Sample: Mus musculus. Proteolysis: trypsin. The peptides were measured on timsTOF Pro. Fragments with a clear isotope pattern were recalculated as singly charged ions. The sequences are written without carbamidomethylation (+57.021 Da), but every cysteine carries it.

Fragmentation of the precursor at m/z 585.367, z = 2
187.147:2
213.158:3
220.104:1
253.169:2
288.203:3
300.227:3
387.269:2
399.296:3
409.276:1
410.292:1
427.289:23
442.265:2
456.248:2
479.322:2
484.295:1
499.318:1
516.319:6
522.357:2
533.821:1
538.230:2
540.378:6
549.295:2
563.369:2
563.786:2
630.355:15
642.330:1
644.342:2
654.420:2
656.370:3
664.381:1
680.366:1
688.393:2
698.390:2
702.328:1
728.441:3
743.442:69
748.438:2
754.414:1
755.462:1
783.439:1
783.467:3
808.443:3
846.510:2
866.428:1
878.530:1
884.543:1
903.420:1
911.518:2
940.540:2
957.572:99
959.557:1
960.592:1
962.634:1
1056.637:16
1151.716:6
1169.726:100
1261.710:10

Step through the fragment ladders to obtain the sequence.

The precursor ion (m/z 585.367, charge 2+) has a neutral mass of 1168.719 Da.

The y series goes from the C-terminus, and its starting value is water plus a proton (19.018):
y2 288.203: +269.185 = possibly L/I + R (order not shown)
y3 387.269: +99.066 = V
y4 516.319: +129.050 = E
y5 630.355: +114.036 = N
y6 743.442: +113.087 = L/I
y ion 957.572: +214.130 = possibly L/I + T (order not shown)
y ion 1056.637: +99.065 = V
Remainder from the last y ion to MH+: 113.09 = L/I

b ions, from the N-terminus, starting at a proton (1.007):
b2 213.158: +212.151 = possibly L/I + V (order not shown)
b ion 427.289: +214.131 = possibly L/I + T (order not shown)
b ion 540.378: +113.089 = L/I
b ion 654.420: +114.042 = N
b ion 783.467: +129.047 = E
MH+ - H2O - last b ion: 368.25 = residues not identified by this step

Partial sequence: LV[214.131 Da]LNEV[269.185 Da]. L = Leu or Ile.

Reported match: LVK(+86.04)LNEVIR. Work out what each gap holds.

The gap of 214.131 is K(+86.04), calculated 214.132.
The gap of 269.185 is IR, calculated 269.185.
Calculated mass 1168.718 Da; observed 1168.719 Da.

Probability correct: 90%
Peak assignments: b_2 (213.158), y_2 (288.203), y_3 (387.269), a_3 (399.296), b_3-H2O (409.276), b_3 (427.289), internal K(+86.04)LN (442.265), internal LNEV (456.248), y_4 (516.319), b_4-H2O (522.357), b_4 (540.378), y_5 (630.355), b_5 (654.420), y_6 (743.442), a_6 (755.462), b_6 (783.467), y_7-NH3 (940.540), y_7 (957.572), y_8 (1056.637), precursor (1169.726)